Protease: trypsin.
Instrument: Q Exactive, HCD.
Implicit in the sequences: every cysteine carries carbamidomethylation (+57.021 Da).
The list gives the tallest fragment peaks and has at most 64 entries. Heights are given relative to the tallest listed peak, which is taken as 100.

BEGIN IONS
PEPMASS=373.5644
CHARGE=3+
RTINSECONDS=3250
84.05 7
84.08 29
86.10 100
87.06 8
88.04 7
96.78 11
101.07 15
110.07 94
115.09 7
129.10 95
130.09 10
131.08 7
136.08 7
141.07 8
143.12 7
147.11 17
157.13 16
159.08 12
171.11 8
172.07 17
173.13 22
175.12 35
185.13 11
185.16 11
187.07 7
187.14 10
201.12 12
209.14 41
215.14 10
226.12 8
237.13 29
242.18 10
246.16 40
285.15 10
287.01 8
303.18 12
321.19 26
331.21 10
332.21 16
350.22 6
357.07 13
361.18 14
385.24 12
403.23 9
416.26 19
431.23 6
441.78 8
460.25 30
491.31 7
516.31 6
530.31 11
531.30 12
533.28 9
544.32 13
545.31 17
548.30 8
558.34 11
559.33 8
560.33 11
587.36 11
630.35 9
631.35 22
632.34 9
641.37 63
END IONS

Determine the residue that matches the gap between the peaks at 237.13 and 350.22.
A gap of 113.09 fits leucine or isoleucine (L/I), residue mass 113.08.

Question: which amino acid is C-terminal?
Arginine, R.

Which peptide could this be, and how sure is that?
HVLKPQLQR (confidence 0.99)

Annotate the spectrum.
| m/z | ion |
|---|---|
| 84.05 | immonium Q-17 |
| 84.08 | immonium K-17 |
| 86.10 | immonium L/I |
| 101.07 | immonium Q |
| 110.07 | immonium H |
| 175.12 | y1 |
| 209.14 | a2 |
| 226.12 | int(PQ) |
| 237.13 | b2 |
| 242.18 | int(LK) |
| 303.18 | y2 |
| 321.19 | y5^2+ |
| 332.21 | b3-18 |
| 350.22 | b3 |
| 385.24 | y6^2+ |
| 416.26 | y3 |
| 441.78 | y7^2+ |
| 491.31 | y8^2+ |
| 544.32 | y4 |
| 558.34 | b5-17 |
| 641.37 | y5 |

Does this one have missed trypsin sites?
Zero.